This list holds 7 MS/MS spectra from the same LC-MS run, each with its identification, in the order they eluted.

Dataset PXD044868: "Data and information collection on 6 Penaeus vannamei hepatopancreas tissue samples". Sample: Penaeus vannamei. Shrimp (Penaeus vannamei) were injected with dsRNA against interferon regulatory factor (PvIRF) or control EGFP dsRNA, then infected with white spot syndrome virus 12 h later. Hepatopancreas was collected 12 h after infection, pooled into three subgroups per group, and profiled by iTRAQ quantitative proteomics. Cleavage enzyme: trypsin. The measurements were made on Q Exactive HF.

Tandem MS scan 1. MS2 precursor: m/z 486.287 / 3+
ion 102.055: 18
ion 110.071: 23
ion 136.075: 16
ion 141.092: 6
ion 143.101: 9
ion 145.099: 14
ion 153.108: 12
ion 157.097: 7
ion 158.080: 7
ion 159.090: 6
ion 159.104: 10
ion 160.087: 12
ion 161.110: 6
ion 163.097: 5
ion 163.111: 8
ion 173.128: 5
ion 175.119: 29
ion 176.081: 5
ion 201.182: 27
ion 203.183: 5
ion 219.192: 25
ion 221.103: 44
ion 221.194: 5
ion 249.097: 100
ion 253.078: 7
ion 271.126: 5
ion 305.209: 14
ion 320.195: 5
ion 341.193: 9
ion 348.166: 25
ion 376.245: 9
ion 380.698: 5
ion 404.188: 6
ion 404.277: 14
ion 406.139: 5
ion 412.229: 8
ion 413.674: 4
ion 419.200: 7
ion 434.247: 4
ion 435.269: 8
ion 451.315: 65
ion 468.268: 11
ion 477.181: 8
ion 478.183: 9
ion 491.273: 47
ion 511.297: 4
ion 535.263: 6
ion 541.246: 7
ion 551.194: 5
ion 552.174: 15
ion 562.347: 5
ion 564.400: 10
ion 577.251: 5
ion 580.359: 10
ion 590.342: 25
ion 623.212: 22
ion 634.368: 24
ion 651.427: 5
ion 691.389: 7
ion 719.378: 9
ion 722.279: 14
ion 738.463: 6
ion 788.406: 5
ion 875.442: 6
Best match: (+304.21)-ADVESSLK(+304.21)
Reliability: very strong
Mods: an iTRAQ 8-plex tag on the N-terminus and an iTRAQ 8-plex tag on K8; Explained intensity: 27%
Matched peaks:
  102.055 E immonium
  305.209 cleaved tag
  376.245 b1
  434.247 y5++
  451.315 y1
  491.273 b2
  562.347 a3
  564.400 y2
  590.342 b3
  651.427 y3
  691.389 a4
  719.378 b4
  738.463 y4
  788.406 b5-H2O
  875.442 b6-H2O

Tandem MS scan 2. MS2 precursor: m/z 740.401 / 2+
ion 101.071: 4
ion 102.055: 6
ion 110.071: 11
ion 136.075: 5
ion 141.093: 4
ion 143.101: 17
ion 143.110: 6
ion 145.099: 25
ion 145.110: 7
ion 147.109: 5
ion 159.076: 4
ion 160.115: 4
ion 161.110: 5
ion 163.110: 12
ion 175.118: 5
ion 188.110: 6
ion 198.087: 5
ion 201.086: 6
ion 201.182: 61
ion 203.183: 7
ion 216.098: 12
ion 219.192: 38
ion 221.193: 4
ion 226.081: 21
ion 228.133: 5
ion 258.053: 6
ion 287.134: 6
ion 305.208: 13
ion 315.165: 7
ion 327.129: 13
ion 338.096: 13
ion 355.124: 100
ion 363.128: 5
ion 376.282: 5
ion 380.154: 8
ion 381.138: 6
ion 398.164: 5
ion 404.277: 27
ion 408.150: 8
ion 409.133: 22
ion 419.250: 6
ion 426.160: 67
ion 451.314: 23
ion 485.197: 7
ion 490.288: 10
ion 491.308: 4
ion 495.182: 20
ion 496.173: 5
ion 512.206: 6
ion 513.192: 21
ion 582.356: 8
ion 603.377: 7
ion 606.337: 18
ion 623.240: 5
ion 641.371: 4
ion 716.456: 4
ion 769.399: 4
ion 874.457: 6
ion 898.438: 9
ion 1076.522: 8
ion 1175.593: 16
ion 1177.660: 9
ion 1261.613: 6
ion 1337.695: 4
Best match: (+304.21)-VSDYEMK(+304.21)
Reliability: strong
Mods: an iTRAQ 8-plex tag on the N-terminus and an iTRAQ 8-plex tag on K7; Explained intensity: 17%
Matched peaks:
  102.055 E immonium
  136.075 Y immonium
  305.208 cleaved tag
  376.282 a1
  404.277 b1
  451.314 y1
  491.308 b2
  582.356 y2
  606.337 b3
  769.399 b4
  874.457 y4
  898.438 b5
  1076.522 y6

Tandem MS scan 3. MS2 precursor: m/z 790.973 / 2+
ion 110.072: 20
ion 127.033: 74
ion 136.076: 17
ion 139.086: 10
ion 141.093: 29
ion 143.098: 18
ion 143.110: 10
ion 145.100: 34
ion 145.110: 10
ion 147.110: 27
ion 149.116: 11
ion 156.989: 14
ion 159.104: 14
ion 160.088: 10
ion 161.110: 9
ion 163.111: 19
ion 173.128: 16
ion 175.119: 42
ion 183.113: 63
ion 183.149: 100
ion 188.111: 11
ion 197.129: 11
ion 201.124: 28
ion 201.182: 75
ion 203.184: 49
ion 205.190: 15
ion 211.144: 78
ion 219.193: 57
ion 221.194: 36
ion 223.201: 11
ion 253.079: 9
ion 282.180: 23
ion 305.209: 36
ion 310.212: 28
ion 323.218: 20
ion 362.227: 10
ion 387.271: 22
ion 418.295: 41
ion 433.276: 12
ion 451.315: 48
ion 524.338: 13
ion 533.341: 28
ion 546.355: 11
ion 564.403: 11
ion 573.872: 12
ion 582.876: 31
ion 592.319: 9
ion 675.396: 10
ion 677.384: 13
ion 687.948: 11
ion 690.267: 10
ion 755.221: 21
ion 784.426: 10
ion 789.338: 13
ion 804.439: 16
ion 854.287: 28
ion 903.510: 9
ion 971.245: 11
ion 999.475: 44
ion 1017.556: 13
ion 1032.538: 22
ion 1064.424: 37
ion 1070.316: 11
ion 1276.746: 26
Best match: (+304.21)-IQEEVNLK(+304.21)
Reliability: strong
Mods: an iTRAQ 8-plex tag on the N-terminus and an iTRAQ 8-plex tag on K8; Explained intensity: 10%
Matched peaks:
  418.295 b1
  451.315 y1
  546.355 b2
  564.403 y2
  675.396 b3
  804.439 b4
  903.510 b5
  1017.556 b6

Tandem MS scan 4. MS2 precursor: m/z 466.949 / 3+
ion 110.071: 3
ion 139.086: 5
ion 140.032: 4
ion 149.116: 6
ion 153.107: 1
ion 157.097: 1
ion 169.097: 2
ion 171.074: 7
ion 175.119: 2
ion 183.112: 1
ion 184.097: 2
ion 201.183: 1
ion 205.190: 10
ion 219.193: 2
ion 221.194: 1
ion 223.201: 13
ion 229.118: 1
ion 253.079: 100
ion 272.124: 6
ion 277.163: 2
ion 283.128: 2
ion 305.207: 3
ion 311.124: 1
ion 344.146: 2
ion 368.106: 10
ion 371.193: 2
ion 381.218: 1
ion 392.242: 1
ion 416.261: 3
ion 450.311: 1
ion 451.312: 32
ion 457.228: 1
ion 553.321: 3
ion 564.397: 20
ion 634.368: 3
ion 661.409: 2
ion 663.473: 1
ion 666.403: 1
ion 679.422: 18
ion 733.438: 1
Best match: (+304.21)-SIEVLHGALR
Reliability: strong
Mods: an iTRAQ 8-plex tag on the N-terminus; Explained intensity: 7%
Matched peaks:
  110.071 H immonium
  175.119 y1
  277.163 y5++
  392.242 b1
  416.261 y4
  553.321 y5
  634.368 b3
  666.403 y6
  733.438 b4

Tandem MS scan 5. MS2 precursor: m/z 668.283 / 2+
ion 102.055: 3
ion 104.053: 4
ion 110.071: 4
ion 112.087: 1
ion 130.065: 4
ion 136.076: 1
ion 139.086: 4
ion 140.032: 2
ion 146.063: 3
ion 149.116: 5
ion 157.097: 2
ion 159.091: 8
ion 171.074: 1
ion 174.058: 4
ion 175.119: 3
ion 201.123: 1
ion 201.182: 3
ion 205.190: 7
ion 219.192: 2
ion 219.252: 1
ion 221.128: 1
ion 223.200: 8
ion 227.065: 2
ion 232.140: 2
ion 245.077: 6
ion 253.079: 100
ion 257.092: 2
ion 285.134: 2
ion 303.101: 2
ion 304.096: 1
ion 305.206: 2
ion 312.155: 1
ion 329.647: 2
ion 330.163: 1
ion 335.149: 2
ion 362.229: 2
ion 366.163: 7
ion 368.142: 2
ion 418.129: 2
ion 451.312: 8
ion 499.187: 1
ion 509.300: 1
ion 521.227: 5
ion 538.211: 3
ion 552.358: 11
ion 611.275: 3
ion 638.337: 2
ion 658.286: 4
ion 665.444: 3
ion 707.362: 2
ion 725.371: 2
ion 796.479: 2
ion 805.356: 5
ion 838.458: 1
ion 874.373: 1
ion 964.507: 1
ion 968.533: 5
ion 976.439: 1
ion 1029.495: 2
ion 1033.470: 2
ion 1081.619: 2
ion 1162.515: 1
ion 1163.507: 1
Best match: (+42.01)-MEDIFHWC(+57.02)R
Reliability: very strong
Mods: acetylation on the N-terminus and carbamidomethylation on C8; Explained intensity: 20%
Matched peaks:
  102.055 E immonium
  104.053 M immonium
  110.071 H immonium
  112.087 R-NH3 immonium
  146.063 a1
  159.091 W immonium
  174.058 b1
  175.119 y1
  303.101 b2
  329.647 y4++
  335.149 y2
  418.129 b3
  521.227 y3
  658.286 y4
  805.356 y5
  1033.470 y7
  1162.515 y8

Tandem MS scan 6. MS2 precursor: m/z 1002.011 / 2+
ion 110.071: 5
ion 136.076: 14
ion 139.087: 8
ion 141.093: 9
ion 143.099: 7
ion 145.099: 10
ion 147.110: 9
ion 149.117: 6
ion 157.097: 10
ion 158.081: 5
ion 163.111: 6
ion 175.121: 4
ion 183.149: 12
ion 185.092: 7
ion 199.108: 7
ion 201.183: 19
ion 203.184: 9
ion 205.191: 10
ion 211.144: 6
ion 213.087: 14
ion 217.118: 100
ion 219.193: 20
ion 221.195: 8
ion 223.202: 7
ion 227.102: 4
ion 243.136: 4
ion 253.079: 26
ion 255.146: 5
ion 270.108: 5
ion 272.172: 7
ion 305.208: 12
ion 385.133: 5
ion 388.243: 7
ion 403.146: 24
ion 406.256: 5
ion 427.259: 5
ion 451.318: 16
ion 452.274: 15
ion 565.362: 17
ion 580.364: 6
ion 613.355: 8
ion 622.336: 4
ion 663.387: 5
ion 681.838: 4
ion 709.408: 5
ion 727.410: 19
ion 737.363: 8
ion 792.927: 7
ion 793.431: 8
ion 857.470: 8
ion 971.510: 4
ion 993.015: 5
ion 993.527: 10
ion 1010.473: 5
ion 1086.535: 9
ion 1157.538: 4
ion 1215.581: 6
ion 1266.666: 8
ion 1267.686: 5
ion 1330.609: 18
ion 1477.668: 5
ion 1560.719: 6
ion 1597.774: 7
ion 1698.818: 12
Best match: (+304.21)-TSEDC(+57.02)LFLNVFTPR
Reliability: strong
Mods: an iTRAQ 8-plex tag on the N-terminus and carbamidomethylation on C5; Explained intensity: 10%
Matched peaks:
  175.121 y1
  255.146 y2-NH3
  272.172 y2
  406.256 b1
  622.336 b3
  737.363 b4
  993.015 precursor-H2O++
  1010.473 b6
  1157.538 b7
  1266.666 y10
  1597.774 y13

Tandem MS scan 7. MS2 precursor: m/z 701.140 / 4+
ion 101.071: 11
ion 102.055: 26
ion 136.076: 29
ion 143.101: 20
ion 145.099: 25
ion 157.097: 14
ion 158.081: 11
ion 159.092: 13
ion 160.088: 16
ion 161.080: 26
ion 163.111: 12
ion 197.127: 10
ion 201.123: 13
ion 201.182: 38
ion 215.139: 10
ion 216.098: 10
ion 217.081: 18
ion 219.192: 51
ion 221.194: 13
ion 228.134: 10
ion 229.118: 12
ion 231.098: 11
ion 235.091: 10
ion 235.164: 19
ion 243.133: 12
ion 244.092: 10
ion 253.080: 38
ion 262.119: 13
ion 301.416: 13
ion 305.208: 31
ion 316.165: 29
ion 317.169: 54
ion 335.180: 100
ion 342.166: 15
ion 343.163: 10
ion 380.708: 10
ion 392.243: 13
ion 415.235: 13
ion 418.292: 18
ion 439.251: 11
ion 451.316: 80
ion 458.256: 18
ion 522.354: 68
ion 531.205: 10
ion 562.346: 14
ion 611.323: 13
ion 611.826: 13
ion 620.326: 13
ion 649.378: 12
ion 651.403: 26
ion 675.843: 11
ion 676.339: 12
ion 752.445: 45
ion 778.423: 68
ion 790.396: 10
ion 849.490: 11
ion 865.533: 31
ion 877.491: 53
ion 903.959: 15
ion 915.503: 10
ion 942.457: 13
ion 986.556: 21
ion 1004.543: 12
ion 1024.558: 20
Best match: (+304.21)-SLGSEVFNTEVENLILTEAK(+304.21)
Reliability: very strong
Mods: an iTRAQ 8-plex tag on the N-terminus and an iTRAQ 8-plex tag on K20; Explained intensity: 32%
Matched peaks:
  102.055 E immonium
  343.163 VEN internal
  392.243 b1
  451.316 y1
  522.354 y2
  562.346 b3
  649.378 b4
  752.445 y4
  778.423 b5
  849.490 a6
  865.533 y5
  877.491 b6
  1024.558 b7